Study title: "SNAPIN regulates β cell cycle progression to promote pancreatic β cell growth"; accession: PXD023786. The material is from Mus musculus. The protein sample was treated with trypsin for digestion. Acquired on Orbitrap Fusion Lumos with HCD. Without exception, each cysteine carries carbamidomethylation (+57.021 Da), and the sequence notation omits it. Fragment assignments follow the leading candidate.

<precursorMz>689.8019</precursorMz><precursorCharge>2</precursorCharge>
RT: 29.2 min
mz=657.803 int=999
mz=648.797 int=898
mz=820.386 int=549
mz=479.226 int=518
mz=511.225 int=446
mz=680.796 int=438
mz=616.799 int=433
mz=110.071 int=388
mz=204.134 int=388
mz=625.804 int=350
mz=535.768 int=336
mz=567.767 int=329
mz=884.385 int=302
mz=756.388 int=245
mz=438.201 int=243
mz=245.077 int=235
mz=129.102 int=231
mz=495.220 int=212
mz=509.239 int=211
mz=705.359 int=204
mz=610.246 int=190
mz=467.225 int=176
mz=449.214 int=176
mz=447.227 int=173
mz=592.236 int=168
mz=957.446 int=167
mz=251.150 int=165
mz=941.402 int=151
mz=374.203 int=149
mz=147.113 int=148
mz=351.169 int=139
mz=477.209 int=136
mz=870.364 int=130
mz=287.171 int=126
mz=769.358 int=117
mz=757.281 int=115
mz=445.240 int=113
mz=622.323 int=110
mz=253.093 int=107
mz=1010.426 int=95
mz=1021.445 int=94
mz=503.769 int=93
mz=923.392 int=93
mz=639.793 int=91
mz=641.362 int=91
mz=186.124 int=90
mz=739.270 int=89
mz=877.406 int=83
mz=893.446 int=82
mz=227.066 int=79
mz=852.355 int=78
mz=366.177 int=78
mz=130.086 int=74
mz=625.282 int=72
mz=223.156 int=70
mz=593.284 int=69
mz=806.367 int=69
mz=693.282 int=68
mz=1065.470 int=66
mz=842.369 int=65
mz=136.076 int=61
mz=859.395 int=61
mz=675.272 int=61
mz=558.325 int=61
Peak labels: 657.80 prec-CH4SO++ | 820.39 y8-CH4SO | 479.23 y9-CH4SO++ | 511.23 y9++ | 680.80 prec-H2O++ | 110.07 H immonium | 204.13 y2 | 535.77 y10-CH4SO++ | 567.77 y10++ | 884.39 y8 | 438.20 y4 | 245.08 b2 | 129.10 y1-H2O | 495.22 b4 | 509.24 y5 | 705.36 y7-CH4SO | 610.25 b5 | 467.23 a4 | 592.24 b5-H2O | 957.45 y9-CH4SO | 251.15 internal-LH | 941.40 b8 | 374.20 y4-CH4SO | 147.11 y1 | 351.17 y3 | 477.21 b4-H2O | 870.36 b7 | 287.17 y3-CH4SO | 769.36 y7 | 757.28 b6 | 445.24 y5-CH4SO | 622.32 y6 | 253.09 internal-HD | 1010.43 b9-H2O | 1021.45 y9 | 923.39 b8-H2O | 186.12 y2-H2O | 739.27 b6-H2O | 877.41 b8-CH4SO | 227.07 b2-H2O | 852.36 b7-H2O | 366.18 internal-DLH | 130.09 y1-NH3 | 625.28 y11++ | 223.16 internal-LH-CO | 593.28 y11-CH4SO++ | 806.37 b7-CH4SO | 693.28 b6-CH4SO | 842.37 a7 | 558.33 y6-CH4SO
Leading candidate: EDLHDM[+15.9949]LASM[+15.9949]GK (prob. 0.99)
Formula: C55H91N15O22S2
Monoisotopic mass: 1377.5905 Da
Share of listed intensity explained: 77%
Cleavages seen: 11 of 11
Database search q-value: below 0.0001
Precursor neutral mass: 1377.589 Da